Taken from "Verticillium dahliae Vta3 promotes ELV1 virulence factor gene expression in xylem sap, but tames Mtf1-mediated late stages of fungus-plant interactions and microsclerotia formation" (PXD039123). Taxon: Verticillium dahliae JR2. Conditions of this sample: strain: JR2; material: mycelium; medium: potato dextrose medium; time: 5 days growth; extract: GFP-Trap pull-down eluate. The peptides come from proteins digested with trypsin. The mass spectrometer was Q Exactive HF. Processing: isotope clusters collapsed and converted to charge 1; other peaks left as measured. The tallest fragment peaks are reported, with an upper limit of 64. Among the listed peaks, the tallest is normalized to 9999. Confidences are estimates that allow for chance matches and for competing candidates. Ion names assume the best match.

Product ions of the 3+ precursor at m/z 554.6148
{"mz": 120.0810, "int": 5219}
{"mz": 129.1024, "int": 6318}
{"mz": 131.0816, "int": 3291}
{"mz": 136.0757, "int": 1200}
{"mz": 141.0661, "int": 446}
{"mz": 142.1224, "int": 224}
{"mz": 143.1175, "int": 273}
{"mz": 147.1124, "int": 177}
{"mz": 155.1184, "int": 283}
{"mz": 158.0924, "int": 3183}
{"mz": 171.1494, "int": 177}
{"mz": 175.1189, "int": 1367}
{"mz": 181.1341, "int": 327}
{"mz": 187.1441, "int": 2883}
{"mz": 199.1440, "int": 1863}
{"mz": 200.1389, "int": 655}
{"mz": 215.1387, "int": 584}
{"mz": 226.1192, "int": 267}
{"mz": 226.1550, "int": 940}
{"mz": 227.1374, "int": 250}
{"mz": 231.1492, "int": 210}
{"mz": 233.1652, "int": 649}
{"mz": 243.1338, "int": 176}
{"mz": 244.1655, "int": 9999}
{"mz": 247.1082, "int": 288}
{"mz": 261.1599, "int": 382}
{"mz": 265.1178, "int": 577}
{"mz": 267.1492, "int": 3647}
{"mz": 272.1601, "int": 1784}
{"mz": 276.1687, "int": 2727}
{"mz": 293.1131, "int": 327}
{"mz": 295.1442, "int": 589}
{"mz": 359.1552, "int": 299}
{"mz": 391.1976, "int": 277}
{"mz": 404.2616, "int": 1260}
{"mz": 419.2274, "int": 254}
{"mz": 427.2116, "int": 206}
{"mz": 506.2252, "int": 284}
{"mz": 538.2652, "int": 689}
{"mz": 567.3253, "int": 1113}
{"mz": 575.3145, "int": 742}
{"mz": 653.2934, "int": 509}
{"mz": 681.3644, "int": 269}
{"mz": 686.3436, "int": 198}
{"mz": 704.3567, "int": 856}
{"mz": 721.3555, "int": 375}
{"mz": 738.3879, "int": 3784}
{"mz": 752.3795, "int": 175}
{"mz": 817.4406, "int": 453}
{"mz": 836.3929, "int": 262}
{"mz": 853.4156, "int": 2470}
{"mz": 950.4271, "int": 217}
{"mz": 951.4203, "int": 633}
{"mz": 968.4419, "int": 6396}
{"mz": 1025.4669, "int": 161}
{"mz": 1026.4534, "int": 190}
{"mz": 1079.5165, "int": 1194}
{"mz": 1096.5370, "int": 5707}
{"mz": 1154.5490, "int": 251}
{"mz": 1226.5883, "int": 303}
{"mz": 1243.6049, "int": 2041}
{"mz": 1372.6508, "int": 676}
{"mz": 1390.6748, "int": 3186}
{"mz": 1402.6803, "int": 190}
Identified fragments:
  175.12 y1 +R
  276.17 y2 +T
  404.26 y3 +K
  567.33 y4 +Y
  681.36 y5 +N
  738.39 y6 +G
  853.42 y7 +D
  427.21 y7++
  968.44 y8 +D
  1096.54 y9 +K
  1243.60 y10 +F
  1390.67 y11 +F
  752.38 y12++ +I
  272.16 b2 +(+57.02)-TI
  419.23 b3 +F
  158.09 y1-NH3
  721.36 y6-NH3
  836.39 y7-NH3
  950.43 y8-H2O
  951.42 y8-NH3
  1079.52 y9-NH3
  1226.59 y10-NH3
  1372.65 y11-H2O
  131.08 a1
  244.17 a2
  233.17 int(IF-CO)
  261.16 int(IF)
  267.15 int(FF-CO)
  295.14 int(FF)
  359.16 int(KDD)
  391.20 int(FKD)
  506.23 int(FKDD)
  538.27 int(FFKD)
  120.08 immonium F
  136.08 immonium Y
Hits:
- (+57.02)-TIFFKDDGNYKTR, probable
Mods: carbamidomethylation on the N-terminus
Formula: C75H112N20O23
Theoretical neutral mass: 1660.8209 Da
Mass error: +1.0 ppm
Intensity explained: 76%
Source protein: Green fluorescent protein (GFP, P42212)
Position in protein: 97-109
Neutral mass: 1660.823 Da